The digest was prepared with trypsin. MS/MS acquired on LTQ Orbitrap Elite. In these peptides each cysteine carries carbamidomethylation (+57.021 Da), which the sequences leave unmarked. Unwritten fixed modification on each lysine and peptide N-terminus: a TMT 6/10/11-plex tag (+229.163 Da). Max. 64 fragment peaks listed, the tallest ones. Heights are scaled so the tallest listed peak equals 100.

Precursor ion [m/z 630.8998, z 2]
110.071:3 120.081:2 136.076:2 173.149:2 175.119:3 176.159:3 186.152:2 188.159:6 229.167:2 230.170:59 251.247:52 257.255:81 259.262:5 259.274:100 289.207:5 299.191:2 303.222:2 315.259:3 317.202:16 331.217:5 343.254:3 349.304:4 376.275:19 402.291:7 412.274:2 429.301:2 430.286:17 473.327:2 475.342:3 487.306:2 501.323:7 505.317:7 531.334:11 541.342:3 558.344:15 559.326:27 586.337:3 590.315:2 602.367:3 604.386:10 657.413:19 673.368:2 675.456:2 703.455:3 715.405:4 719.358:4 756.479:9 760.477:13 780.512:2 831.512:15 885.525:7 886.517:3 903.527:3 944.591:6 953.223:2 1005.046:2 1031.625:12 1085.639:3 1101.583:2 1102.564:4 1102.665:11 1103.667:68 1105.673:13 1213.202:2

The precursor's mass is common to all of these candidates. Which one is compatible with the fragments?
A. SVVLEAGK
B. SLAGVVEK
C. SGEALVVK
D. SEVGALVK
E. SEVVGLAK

Answer B: SLAGVVEK.

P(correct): 99%
Assigned peaks: 376.275 is y1, 505.317 is y2, 604.386 is y3, 703.455 is y4, 760.477 is y5, 831.512 is y6, 944.591 is y7, 317.202 is b1, 430.286 is b2, 501.323 is b3, 558.344 is b4, 657.413 is b5, 756.479 is b6, 885.525 is b7, 487.306 is y2-H2O, 412.274 is b2-H2O, 289.207 is a1, 402.291 is a2, 473.327 is a3, 230.170 is whole tag